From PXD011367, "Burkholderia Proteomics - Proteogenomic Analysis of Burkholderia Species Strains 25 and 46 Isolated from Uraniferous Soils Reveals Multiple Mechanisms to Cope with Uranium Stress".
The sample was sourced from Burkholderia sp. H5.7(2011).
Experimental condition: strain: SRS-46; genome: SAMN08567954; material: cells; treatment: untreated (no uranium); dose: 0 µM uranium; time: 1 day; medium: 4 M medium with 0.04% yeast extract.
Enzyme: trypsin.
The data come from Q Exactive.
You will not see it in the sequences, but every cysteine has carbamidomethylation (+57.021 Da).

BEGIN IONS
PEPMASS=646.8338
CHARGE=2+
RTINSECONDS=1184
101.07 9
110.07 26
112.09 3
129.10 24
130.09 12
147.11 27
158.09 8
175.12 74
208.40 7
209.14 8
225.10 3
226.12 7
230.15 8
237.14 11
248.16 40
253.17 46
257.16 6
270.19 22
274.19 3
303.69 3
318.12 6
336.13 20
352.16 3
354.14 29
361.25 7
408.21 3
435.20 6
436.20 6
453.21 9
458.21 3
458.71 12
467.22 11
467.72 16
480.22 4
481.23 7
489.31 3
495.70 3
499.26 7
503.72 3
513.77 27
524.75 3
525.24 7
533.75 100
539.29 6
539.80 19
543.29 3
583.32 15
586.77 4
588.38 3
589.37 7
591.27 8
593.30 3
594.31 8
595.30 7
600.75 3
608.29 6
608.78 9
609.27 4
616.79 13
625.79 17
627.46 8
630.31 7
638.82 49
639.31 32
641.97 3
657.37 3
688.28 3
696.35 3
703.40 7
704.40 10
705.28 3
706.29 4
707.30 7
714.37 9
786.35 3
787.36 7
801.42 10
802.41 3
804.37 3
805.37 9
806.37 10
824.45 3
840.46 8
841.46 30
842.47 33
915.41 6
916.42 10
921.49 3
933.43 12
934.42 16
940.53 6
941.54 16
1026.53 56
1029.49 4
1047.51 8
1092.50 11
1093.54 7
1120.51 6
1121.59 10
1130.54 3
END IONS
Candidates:
#1 ESHVHDVQITK	99%
Modifications: none | Mass error: +0.8 ppm | Share of listed intensity explained: 21% | Bond coverage: 8 of 10 | Neutral mass: 1291.653 Da | Order not shown by the fragments: E1-H3
Identified fragments: 248.16 is y2 | 354.14 is b3 | 147.11 is y1 | 110.07 is Imm-H | 129.10 is y1-H2O | 336.13 is b3-H2O | 130.09 is y1-NH3 | 453.21 is b4 | 101.07 is Imm-Q | 230.15 is y2-H2O | 840.46 is y7 | 361.25 is y3 | 703.40 is y6 | 915.41 is b8-NH3 | 435.20 is b4-H2O | 588.38 is y5 | 705.28 is b6 | 804.37 is b7 | 489.31 is y4 | 786.35 is b7-H2O